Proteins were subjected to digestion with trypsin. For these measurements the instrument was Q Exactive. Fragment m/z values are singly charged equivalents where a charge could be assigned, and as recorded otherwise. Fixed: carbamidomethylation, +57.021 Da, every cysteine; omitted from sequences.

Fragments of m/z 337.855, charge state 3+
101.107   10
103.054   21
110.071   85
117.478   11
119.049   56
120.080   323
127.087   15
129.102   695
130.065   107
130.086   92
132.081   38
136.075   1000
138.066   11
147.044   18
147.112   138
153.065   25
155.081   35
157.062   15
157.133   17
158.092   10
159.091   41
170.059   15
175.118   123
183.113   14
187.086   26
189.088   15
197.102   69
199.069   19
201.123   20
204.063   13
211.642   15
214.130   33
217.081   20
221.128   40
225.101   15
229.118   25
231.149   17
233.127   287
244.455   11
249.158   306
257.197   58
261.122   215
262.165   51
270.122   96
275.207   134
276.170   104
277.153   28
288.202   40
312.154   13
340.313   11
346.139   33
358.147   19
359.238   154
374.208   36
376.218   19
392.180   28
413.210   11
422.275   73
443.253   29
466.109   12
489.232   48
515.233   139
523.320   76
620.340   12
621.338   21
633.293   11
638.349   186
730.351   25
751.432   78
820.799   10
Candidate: PYLDTFKK
Reliability: 0.99
Modifications: none
Monoisotopic mass: 1010.5437 Da
Intensity explained: 73%
Cleavages seen: 6 of 7
Measured neutral mass: 1010.543 Da
Annotated peaks: y1 at 147.11, y2 at 275.21, y3 at 422.28, y3++ at 211.64, y4 at 523.32, y4++ at 262.17, y5 at 638.35, y6 at 751.43, y6++ at 376.22, b2 at 261.12, b3 at 374.21, b4 at 489.23, y1-H2O at 129.10, y1-NH3 at 130.09, y2-H2O at 257.20, y5-H2O at 620.34, a2 at 233.13, internal-DT-CO at 189.09, internal-DT-H2O at 199.07, internal-LD-CO at 201.12, internal-DT at 217.08, internal-LD at 229.12, internal-YL-CO at 249.16, internal-FK at 276.17, internal-YL at 277.15, internal-YLD at 392.18, imm K at 101.11, imm F at 120.08, imm Y at 136.08